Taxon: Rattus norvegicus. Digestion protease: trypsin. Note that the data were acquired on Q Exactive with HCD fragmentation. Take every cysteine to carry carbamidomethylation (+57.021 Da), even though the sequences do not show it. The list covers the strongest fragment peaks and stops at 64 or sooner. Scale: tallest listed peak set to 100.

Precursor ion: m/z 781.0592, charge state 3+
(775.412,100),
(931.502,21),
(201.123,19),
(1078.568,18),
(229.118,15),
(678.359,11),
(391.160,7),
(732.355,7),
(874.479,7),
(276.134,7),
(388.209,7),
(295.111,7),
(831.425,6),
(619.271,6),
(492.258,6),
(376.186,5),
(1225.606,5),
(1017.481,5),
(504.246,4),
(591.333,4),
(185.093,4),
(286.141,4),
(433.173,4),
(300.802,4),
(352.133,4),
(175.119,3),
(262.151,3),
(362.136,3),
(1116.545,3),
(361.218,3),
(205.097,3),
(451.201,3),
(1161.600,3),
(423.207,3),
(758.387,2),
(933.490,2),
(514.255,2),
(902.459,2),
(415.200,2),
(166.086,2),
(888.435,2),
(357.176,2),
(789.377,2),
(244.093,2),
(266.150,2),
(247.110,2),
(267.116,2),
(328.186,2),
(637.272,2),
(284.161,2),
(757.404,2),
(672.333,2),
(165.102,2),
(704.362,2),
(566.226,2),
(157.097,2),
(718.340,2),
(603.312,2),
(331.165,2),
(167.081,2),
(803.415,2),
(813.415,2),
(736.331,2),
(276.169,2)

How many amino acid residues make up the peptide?
Number of residues: 21.

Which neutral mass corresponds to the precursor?
2340.156 Da, from (m/z − 1.00728) × 3.

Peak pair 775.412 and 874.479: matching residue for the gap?
Measured gap 99.067 versus residue mass 99.068: a match to valine (V).

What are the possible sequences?
DLFQDLVADVM(ox)FGVPSVMVSR
Confidence: 0.99

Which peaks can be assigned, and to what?
y7 = 775.412; y9 = 931.502; a2 = 201.123; y10 = 1078.568; b2 = 229.118; y6 = 678.359; int FQD = 391.160; b6 = 732.355; y8 = 874.479; int FQ = 276.134; y7^2 = 388.209; int M(ox)F = 295.111; b7 = 831.425; b5 = 619.271; y4 = 492.258; b3 = 376.186; y11 = 1225.606; b9 = 1017.481; b4 = 504.246; y5 = 591.333; int PS = 185.093; int VAD = 286.141; int ADVM(ox) = 433.173; int M(ox)FG = 352.133; y1 = 175.119; y2 = 262.151; int DVM(ox) = 362.136; b10 = 1116.545; y3 = 361.218; int FG = 205.097; int VM(ox)FG = 451.201; y11-64 = 1161.600; y7-17 = 758.387; b8 = 902.459; int PSVM = 415.200; int QDL = 357.176; int QD = 244.093; int VPS-18 = 266.150; int VM(ox) = 247.110; int M(ox)F-28 = 267.116; int DLV = 328.186; int VPS = 284.161; y7-18 = 757.404; a6 = 704.362; int GV = 157.097; int PS-18 = 167.081; b7-18 = 813.415

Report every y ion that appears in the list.
y1, y2, y3, y4, y5, y6, y7, y8, y9, y10 and y11.

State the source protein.
Carboxylesterase 1D (Ces1d, P16303), residues 413 to 433.

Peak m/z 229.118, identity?
The peak at m/z 229.118 is assigned to b2, which represents the first 2 residues (DL), charge 1+.

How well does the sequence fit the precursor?
The calculated m/z equals 781.0571; accordingly, the error equals +2.7 ppm.